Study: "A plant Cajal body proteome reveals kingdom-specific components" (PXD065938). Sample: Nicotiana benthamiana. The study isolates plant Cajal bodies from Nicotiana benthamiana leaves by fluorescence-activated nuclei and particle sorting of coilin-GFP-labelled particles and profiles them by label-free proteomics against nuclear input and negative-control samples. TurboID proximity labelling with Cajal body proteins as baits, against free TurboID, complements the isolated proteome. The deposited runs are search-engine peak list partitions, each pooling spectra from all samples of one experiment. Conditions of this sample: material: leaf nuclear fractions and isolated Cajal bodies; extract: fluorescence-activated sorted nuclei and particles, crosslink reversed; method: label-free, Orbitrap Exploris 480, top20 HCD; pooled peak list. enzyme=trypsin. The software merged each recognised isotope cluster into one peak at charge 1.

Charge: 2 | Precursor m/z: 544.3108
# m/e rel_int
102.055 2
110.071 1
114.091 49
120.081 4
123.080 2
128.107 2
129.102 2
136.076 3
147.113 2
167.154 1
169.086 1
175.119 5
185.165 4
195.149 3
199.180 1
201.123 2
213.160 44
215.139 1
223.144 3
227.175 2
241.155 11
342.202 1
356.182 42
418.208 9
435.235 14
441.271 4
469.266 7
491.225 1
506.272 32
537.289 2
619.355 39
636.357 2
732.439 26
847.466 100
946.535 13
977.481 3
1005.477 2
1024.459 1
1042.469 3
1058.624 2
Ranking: {"[+42.0106]-VVDLLAPYR": "85%"}
PTMs: acetylation on the N-terminus; Elemental formula: C51H82N12O14; Calculated mass: 1086.6073 Da; Error: -0.3 ppm; Bond coverage: 7 of 8; Precursor neutral mass: 1086.607 Da; Residues the ladder does not order: P7-Y8
Fragment matches: 175.119 is y1, 435.235 is y3, 506.272 is y4, 619.355 is y5, 732.439 is y6, 847.466 is y7, 946.535 is y8, 241.155 is b2, 356.182 is b3, 469.266 is b4, 418.208 is y3-NH3, 223.144 is b2-H2O, 114.091 is a1, 213.160 is a2, 441.271 is a4, 199.180 is LL-CO internal, 227.175 is LL internal, 342.202 is DLL internal, 136.076 is immonium Y